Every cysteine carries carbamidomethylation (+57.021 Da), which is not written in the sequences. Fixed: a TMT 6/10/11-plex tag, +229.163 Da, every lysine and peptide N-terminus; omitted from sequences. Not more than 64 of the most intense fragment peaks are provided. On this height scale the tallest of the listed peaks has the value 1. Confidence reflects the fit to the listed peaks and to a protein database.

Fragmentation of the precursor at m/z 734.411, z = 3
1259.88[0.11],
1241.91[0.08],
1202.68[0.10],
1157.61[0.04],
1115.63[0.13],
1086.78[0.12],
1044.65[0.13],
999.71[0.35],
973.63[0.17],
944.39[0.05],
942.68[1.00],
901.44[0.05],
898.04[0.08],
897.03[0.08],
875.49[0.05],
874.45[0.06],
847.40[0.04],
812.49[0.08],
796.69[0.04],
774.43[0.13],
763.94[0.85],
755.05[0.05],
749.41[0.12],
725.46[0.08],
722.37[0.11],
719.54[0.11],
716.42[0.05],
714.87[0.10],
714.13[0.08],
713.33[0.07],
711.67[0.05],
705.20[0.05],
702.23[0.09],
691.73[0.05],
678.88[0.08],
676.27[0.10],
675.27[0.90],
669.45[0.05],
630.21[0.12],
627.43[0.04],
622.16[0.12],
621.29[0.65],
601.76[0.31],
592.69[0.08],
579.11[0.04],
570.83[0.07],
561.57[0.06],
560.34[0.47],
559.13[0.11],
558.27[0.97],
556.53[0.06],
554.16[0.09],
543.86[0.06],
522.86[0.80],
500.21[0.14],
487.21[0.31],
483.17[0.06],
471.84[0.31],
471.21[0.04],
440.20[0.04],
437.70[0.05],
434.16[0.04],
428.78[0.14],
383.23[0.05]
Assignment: ASAATATAVAASGPAVDPSK - 99%
Modifications: only the fixed ones
Matched intensity: 75%
Protein's organism: Paratrimastix pyriformis
Order taken from the database: A1-A6, T7-A8, P18-K20
Labelled peaks: 471.84 y(7)(2+), 522.86 b(10)(2+), 543.86 y(9)(2+), 558.27 b(11)(2+), 560.34 y(3), 601.76 b(12)(2+), 621.29 b(13)-H2O(2+), 630.21 b(13)(2+), 675.27 y(4), 676.27 y(4)+i, 678.88 b(14)(2+), 702.23 b(6), 714.87 b(15)(2+), 755.05 b(16)-H2O(2+), 763.94 b(16)(2+), 774.43 y(5), 812.49 b(17)-H2O(2+), 874.45 b(8), 942.68 y(7), 973.63 b(9), 999.71 y(8), 1044.65 b(10), 1086.78 y(9), 1115.63 b(11), 1157.61 y(10), 1202.68 b(12), 1259.88 b(13)

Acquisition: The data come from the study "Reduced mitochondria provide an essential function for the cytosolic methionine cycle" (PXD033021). Sample from Paratrimastix pyriformis. Recorded for this sample: material: cells; tmt channels: differential centrifugation subcellular fractions (LOPIT). Digestion: trypsin. Which instrument and fragmentation? Orbitrap Fusion and CID. MS2 resolution: low (0.5 m/z tolerance).